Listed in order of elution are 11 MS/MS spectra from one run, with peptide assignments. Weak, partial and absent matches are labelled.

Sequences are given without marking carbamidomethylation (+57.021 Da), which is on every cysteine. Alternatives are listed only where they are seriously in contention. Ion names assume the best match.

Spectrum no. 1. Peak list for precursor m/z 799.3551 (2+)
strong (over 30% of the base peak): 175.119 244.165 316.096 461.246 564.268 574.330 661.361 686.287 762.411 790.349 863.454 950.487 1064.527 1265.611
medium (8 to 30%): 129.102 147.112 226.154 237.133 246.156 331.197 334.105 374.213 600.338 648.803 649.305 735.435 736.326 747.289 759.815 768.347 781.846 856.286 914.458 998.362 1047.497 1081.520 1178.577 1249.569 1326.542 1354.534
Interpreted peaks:
m/z 147.11: y_1
m/z 244.17: y_2
m/z 331.20: y_3
m/z 600.34: y_6
m/z 1081.52: y_11
m/z 648.80: y_14++
m/z 856.29: b_9
m/z 998.36: b_11
m/z 1354.53: b_15
m/z 129.10: y_1-H2O
m/z 226.15: y_2-H2O
m/z 1326.54: a_15
m/z 790.35: parent-H2O++
Sequences that fit:
* EGDGSATTDAAPATSPK with a sodium ion in place of a proton (+21.982 Da) (unlocalised), probability 40%
Precursor neutral mass: 1596.696 Da

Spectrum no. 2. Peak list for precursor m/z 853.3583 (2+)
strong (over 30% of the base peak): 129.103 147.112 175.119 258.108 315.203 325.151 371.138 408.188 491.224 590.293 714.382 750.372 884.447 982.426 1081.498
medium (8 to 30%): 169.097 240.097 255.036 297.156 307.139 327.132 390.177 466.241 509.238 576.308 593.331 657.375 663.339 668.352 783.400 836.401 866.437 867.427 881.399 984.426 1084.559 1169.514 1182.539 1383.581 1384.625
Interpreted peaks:
m/z 175.12: y_1
m/z 576.31: y_6
m/z 663.34: y_7
m/z 750.37: y_8
m/z 881.40: y_9
m/z 1169.51: y_12
m/z 258.11: b_2
m/z 240.10: b_2-H2O
m/z 371.14: b_3-H2O
Sequences that fit:
* EQMM(+15.99)NSSMSSGSGSLR as its M+1 isotope, probability 85%
Protein: Disks large homolog 3 (Dlg3, P70175)
Precursor neutral mass: 1704.702 Da (M+1 peak)

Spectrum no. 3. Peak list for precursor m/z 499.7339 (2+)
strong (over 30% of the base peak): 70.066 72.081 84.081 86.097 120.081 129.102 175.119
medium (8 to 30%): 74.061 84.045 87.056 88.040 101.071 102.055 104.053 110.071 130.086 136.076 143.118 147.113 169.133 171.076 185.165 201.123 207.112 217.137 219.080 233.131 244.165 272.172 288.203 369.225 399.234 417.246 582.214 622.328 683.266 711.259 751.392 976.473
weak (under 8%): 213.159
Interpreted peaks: no ion series assigned
Sequences that fit: not identified
Precursor neutral mass: 997.453 Da

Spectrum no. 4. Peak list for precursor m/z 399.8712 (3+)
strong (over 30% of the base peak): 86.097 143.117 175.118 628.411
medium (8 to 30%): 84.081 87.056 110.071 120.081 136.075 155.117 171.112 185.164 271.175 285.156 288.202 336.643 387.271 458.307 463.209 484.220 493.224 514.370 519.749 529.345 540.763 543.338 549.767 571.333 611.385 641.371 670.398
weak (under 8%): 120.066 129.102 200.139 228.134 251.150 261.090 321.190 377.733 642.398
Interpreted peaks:
m/z 175.12: y_1
m/z 493.22: y_8++
m/z 549.77: y_9++
m/z 484.22: y_8-H2O++
m/z 540.76: y_9-H2O++
m/z 185.16: a_2
m/z 86.10: imm L/I
Sequences that fit:
* VLVVDQLSMR plus a calcium ion in place of two protons (+37.947 Da), site not determined, probability 25%
Precursor neutral mass: 1196.592 Da

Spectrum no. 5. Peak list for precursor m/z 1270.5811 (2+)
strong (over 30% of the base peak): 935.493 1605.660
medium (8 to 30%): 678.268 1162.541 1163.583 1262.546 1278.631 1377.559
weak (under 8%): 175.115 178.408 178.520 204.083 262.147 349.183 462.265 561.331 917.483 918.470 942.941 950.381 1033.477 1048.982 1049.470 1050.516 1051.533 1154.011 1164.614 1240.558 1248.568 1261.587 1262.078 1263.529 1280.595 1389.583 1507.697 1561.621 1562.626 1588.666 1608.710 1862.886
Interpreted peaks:
m/z 262.15: y_2
m/z 349.18: y_3
m/z 462.27: y_4
m/z 561.33: y_5
m/z 935.49: y_8
m/z 1050.52: y_9
m/z 1278.63: y_11
m/z 1507.70: y_14
m/z 1862.89: y_17
m/z 1048.98: y_19++
m/z 1162.54: y_21++
m/z 678.27: b_6
m/z 1377.56: b_13
m/z 1605.66: b_15
m/z 917.48: y_8-H2O
m/z 918.47: y_8-NH3
Sequences that fit:
* TDLNPDNLQGGDDLDPNYVLSSR plus a sodium ion in place of a proton (+21.982 Da), site not determined, probability 90%
Protein: Creatine kinase B-type (Ckb, Q04447)
Precursor neutral mass: 2539.148 Da

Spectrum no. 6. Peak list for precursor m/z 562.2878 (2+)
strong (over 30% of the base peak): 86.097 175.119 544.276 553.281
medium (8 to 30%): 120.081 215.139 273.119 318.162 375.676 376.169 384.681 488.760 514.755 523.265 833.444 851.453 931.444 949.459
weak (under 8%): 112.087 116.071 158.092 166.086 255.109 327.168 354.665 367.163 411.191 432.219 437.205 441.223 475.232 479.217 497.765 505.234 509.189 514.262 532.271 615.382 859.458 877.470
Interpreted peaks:
m/z 175.12: y_1
m/z 615.38: y_5
m/z 384.68: y_6++
m/z 441.22: y_7++
m/z 497.77: y_8++
m/z 509.19: b_4
m/z 949.46: b_8
m/z 158.09: y_1-NH3
m/z 273.12: y_2-NH3
m/z 375.68: y_6-H2O++
m/z 376.17: y_6-NH3++
m/z 432.22: y_7-H2O++
m/z 488.76: y_8-H2O++
m/z 931.44: b_8-H2O
m/z 215.14: a_2
m/z 553.28: parent-H2O++
m/z 479.22: int. ID(+37.95)LV
m/z 86.10: imm L/I
m/z 112.09: imm R-NH3
Sequences that fit:
* EIIDLVLDR + a calcium ion in place of two protons (+37.947 Da) (site open), probability 90%
Precursor neutral mass: 1122.561 Da

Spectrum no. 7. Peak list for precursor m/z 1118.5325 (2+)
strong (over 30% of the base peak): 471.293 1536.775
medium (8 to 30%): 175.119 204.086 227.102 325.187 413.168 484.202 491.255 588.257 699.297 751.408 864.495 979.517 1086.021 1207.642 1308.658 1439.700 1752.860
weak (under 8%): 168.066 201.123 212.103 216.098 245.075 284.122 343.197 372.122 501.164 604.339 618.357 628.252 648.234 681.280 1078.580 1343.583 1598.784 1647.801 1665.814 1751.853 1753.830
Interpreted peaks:
m/z 175.12: y_1
m/z 491.26: y_4
m/z 604.34: y_5
m/z 751.41: y_6
m/z 864.50: y_7
m/z 979.52: y_8
m/z 1078.58: y_9
m/z 1207.64: y_10
m/z 1308.66: y_11
m/z 1439.70: y_12
m/z 1536.78: y_13
m/z 1751.85: y_15
m/z 484.20: b_5
m/z 699.30: b_7
m/z 1647.80: y_14-NH3
m/z 681.28: b_7-H2O
m/z 201.12: int. IS
m/z 216.10: int. SQ
m/z 227.10: int. PE
m/z 284.12: int. PEG
m/z 413.17: int. PEGE
m/z 628.25: int. PEGESQ
m/z 1752.86: y_15 isotope
Sequences that fit:
* APEGESQPMTEVDLFISTQR as its M+1 isotope, probability 99%
Protein: Amyloid-beta A4 precursor protein-binding family A member 1 (Apba1, B2RUJ5)
Precursor neutral mass: 2235.050 Da (M+1 peak)

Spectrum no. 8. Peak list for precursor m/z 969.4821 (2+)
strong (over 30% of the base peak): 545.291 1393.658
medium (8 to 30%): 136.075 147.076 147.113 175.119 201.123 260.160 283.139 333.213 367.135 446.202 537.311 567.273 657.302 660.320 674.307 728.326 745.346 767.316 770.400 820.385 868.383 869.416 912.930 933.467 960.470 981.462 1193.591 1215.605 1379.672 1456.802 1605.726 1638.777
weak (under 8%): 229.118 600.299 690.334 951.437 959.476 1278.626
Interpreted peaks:
m/z 147.11: y_1
m/z 333.21: y_3
m/z 545.29: y_5
m/z 660.32: y_6
m/z 959.48: y_8
m/z 1379.67: y_12
m/z 690.33: y_12++
m/z 1638.78: y_15
m/z 869.42: y_16++
m/z 912.93: y_17++
m/z 201.12: b_2
m/z 767.32: b_8
m/z 1278.63: b_12
m/z 1393.66: b_13
m/z 1605.73: b_15
m/z 960.47: parent-H2O++
Sequences that fit:
* ISVGSDADLVIWDPDSVK with a sodium ion in place of a proton (+21.982 Da) (unlocalised), probability 90%
Protein: Dihydropyrimidinase-related protein 2 (Dpysl2, O08553)
Precursor neutral mass: 1936.950 Da

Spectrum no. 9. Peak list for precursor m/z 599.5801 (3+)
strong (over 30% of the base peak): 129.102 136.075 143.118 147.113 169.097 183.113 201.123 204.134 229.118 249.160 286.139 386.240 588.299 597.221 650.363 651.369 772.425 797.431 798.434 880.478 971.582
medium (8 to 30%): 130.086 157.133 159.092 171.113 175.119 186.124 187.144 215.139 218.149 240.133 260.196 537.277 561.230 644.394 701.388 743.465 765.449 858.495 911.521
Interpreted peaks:
m/z 147.11: y_1
m/z 204.13: y_2
m/z 129.10: y_1-H2O
m/z 130.09: y_1-NH3
m/z 186.12: y_2-H2O
m/z 136.08: imm Y
m/z 159.09: imm W
Sequences that fit:
* LNWAFNMYDLDGDGK and a calcium ion in place of two protons (+37.947 Da), position not fixed by the fragments, probability 40%
Precursor neutral mass: 1795.718 Da

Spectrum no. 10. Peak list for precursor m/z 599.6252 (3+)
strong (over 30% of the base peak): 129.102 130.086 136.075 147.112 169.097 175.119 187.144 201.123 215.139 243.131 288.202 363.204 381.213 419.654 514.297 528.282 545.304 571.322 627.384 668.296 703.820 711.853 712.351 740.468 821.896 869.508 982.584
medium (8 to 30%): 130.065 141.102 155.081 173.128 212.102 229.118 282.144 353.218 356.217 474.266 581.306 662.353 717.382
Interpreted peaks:
m/z 147.11: y_1
m/z 662.35: y_6
m/z 711.85: y_13++
m/z 821.90: y_15++
m/z 155.08: b_2
m/z 212.10: b_3
m/z 129.10: y_1-H2O
m/z 130.09: y_1-NH3
m/z 136.08: imm Y
m/z 712.35: y_13++ isotope
Sequences that fit:
* GPGYPQAEALLAEAMLK, carrying a calcium ion in place of two protons (+37.947 Da) at an undetermined site, probability 40%
Precursor neutral mass: 1795.854 Da

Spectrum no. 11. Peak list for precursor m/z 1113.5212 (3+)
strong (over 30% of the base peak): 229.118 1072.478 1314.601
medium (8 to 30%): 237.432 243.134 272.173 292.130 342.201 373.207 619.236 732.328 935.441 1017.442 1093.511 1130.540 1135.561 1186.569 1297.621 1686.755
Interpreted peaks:
m/z 373.21: y_3
m/z 1072.48: y_9
m/z 1314.60: y_11
m/z 1686.76: y_15
m/z 619.24: b_5
m/z 732.33: b_6
m/z 1017.44: b_9
m/z 1130.54: b_10
m/z 229.12: y_4-NH3++
m/z 243.13: int. EL
m/z 292.13: int. YQ
m/z 342.20: int. LDI
Sequences that fit:
* NEM(+15.99)LDIVDAIYQMVGN(+0.98)TVELPEEENTPEK as its M+1 isotope, probability 60%
* NEM(+15.99)LDIVDAIYQMVGNTVELPEEENTPEK as its M+2 isotope, probability 30%
Protein: Neuronal calcium sensor 1 (Ncs1, Q8BNY6)
Precursor neutral mass: 3337.542 Da (M+1 peak)

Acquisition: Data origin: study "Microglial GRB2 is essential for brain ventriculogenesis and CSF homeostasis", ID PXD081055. Organism of origin: Mus musculus. Experimental condition: material: whole brain; genotype: microglia-specific Grb2 knockout (Cx3cr1-Cre Grb2 fl/fl); health: hydrocephalus. Proteins were proteolysed with trypsin. Fragment spectra were generated by HCD and measured on Q Exactive Plus.